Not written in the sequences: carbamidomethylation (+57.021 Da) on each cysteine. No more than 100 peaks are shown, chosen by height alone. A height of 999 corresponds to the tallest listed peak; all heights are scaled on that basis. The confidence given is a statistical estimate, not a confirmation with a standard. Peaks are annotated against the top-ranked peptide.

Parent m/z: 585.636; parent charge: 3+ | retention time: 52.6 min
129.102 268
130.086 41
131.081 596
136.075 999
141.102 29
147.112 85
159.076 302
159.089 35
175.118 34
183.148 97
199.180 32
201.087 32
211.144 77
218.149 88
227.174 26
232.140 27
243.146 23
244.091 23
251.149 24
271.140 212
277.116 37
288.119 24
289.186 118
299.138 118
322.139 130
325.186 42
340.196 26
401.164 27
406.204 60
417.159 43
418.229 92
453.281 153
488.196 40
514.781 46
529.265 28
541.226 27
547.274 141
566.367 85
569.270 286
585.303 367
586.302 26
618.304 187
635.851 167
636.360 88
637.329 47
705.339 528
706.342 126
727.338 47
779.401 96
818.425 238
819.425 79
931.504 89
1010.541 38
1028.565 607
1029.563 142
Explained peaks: y1 +K (147.112) | y2 +A (218.149) | y3 +A (289.186) | y4 +E (418.229) | y5 +E (547.274) | y6 +A (618.304) | y7 +S (705.339) | y8 +L (818.425) | y9 +L (931.504) | y10 +P (1028.565) | y10^2 (514.781) | y11^2 +K[GG] (635.851) | b2 +SA (159.076) | b3 +Y (322.139) | b5 +YK[GG] (727.338) | y1-18 (129.102) | y1-17 (130.086) | y5-18 (529.265) | y10-18 (1010.541) | a2 (131.081) | internal PL-28 (183.148) | internal LL-28 (199.180) | internal AE (201.087) | internal PL (211.144) | internal LL (227.174) | internal SAE (288.119) | internal K[GG]P (340.196) | internal AEEA (401.164) | internal YK[GG] (406.204) | internal SAEE (417.159) | internal K[GG]PL (453.281) | internal K[GG]PLL (566.367) | internal YYK[GG] (569.270) | immonium Y (136.075) | y7 13C (706.342) | y8 13C (819.425) | y10 13C (1029.563)
Possible peptides:
1. SAYYK[GG]PLLSAEEAAK (confidence 99%)
Modified residues: a diglycine remnant of ubiquitin on K5; Molecular formula: C79H123N19O26; Calculated mass: 1753.8887 Da; Explained intensity: 83%; Bonds covered: 13 of 14; Precursor neutral mass: 1753.886 Da; Order not shown by the fragments: S1-A2

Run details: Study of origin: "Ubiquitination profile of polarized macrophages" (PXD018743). Derived from Mus musculus. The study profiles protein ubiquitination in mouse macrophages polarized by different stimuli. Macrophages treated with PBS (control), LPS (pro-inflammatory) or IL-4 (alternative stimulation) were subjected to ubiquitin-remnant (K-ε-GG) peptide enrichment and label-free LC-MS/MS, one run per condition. Sample conditions: material: macrophages; treatment: vehicle (PBS); extract: K-ε-GG ubiquitin remnant peptide enrichment. The digest was prepared with trypsin. MS2 spectra: HCD, acquired on Q Exactive.